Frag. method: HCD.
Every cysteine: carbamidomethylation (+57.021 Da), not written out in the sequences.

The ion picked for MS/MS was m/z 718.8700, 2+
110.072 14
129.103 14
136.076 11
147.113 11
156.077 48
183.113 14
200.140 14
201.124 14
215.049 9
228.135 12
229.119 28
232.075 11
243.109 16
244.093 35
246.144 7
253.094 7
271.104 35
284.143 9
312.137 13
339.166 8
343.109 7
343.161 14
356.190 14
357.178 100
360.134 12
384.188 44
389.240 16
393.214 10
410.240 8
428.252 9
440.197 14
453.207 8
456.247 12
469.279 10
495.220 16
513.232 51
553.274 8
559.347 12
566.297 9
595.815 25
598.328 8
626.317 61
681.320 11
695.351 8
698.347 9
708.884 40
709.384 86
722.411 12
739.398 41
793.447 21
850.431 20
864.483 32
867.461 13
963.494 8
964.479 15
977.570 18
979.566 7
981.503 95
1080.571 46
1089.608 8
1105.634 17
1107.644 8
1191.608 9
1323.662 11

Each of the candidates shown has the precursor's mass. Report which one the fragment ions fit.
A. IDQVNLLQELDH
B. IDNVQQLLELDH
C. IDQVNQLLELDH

Candidate C, IDQVNQLLELDH. Ion matches (b and y): 11 for A, 11 for B and 14 for C.

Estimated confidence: 99%
Identified fragments:
| m/z | ion |
|---|---|
| 110.072 | H immonium |
| 156.077 | y1 |
| 200.140 | internal QV-CO |
| 201.124 | a2 |
| 228.135 | internal QV |
| 229.119 | b2 |
| 243.109 | internal NQ |
| 244.093 | internal DQ |
| 253.094 | y2-H2O |
| 271.104 | y2 |
| 339.166 | b3-H2O |
| 343.161 | internal DQV |
| 357.178 | b3 |
| 384.188 | y3 |
| 428.252 | a4 |
| 456.247 | b4 |
| 469.279 | internal NQLL |
| 495.220 | y4-H2O |
| 513.232 | y4 |
| 595.815 | y10-H2O++ |
| 626.317 | y5 |
| 681.320 | b6-NH3 |
| 698.347 | b6 |
| 739.398 | y6 |
| 850.431 | y7-NH3 |
| 867.461 | y7 |
| 963.494 | y8-H2O |
| 964.479 | y8-NH3 |
| 981.503 | y8 |
| 1080.571 | y9 |
| 1191.608 | y10-NH3 |
| 1323.662 | y11 |